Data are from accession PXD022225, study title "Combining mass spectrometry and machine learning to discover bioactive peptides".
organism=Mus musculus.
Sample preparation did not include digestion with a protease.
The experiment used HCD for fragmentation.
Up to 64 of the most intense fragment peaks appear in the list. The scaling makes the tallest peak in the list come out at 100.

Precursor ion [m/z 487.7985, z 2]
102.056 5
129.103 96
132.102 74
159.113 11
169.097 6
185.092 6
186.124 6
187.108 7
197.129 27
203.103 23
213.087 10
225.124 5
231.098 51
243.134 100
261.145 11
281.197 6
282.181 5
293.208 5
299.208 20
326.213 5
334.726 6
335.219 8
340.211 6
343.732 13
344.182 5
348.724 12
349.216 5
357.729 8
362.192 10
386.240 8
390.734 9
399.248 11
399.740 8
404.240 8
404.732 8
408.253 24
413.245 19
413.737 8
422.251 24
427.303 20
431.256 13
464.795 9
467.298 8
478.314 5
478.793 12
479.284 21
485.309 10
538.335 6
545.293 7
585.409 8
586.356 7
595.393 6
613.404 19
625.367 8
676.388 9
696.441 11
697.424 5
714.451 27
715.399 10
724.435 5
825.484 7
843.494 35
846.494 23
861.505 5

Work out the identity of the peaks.
132.102 is y1 +L, 261.145 is y2 +E, 362.192 is y3 +T, 676.388 is y6 +KSV, 846.494 is y8 +GI, 186.124 is b2 +KG, 299.208 is b3 +I, 427.303 is b4 +K, 613.404 is b6 +SV, 714.451 is b7 +T, 357.729 is b7^2+, 843.494 is b8 +E, 422.251 is b8^2+, 243.134 is y2-H2O, 344.182 is y3-H2O, 169.097 is b2-NH3, 281.197 is b3-H2O, 282.181 is b3-NH3, 595.393 is b6-H2O, 696.441 is b7-H2O, 697.424 is b7-NH3, 348.724 is b7-H2O^2+, 349.216 is b7-NH3^2+, 825.484 is b8-H2O, 413.245 is b8-H2O^2+, 413.737 is b8-NH3^2+, 585.409 is a6, 478.793 is parent-H2O^2+, 479.284 is parent-NH3^2+, 159.113 is internal SV-CO, 187.108 is internal SV, 203.103 is internal TE-CO, 213.087 is internal TE-H2O, 231.098 is internal TE, 386.240 is internal GIKS, 102.056 is imm E

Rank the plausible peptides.
KGIKSVTEL, 0.99

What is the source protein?
Fatty acid-binding protein, liver (Fabp1, P12710), residues 96 to 104.

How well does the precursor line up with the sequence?
That is an error of +1.7 ppm, since the calculated m/z is 487.7977.

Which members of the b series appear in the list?
b2, b3, b4, b6, b7 and b8.